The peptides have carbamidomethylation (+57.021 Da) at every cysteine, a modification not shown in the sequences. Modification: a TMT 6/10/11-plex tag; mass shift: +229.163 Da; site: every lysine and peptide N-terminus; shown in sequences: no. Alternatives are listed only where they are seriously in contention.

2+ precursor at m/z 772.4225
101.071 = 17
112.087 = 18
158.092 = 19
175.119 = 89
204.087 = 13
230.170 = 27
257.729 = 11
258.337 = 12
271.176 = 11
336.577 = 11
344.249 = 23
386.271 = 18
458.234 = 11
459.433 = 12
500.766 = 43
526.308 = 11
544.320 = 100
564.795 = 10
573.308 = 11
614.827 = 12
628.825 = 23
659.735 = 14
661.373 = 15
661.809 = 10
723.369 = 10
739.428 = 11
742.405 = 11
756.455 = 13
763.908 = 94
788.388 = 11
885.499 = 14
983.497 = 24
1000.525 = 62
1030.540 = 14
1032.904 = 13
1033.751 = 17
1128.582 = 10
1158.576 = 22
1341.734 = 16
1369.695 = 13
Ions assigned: 175.119 y1+ +R | 544.320 y4+ +QQL | 788.388 y6+ +ED | 1158.576 y9+ +LQE | 386.271 b1+ +R | 756.455 b4+ +LQE | 885.499 b5+ +E | 1000.525 b6+ +D | 500.766 b6++ | 1128.582 b7+ +Q | 564.795 b7++ | 628.825 b8++ +Q | 158.092 y1-NH3+ | 271.176 y2-NH3+ | 526.308 y4-H2O+ | 739.428 b4-NH3+ | 983.497 b6-NH3+ | 763.908 precursor-NH3++ | 101.071 immonium Q | 112.087 immonium R-NH3 | 230.170 whole tag
Best hit: RLQEEDQQLR, 99%
Modifications: only the fixed ones
Elemental formula: C61[13C]4H111N20[15N]O22
Bonds covered: 7 of 9
Protein: Growth factor receptor-bound protein 10 (Grb10, Q60760)

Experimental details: The sample material stems from Mus musculus. Experimental condition: material: primary lung fibroblasts; tmt channels: control, hypoosmotic, hyperosmotic, low temperature, high temperature (duplicates) mixed in one run. Cleaved with trypsin. The peptide ions were fragmented by HCD; the mass spectrometer was Q Exactive.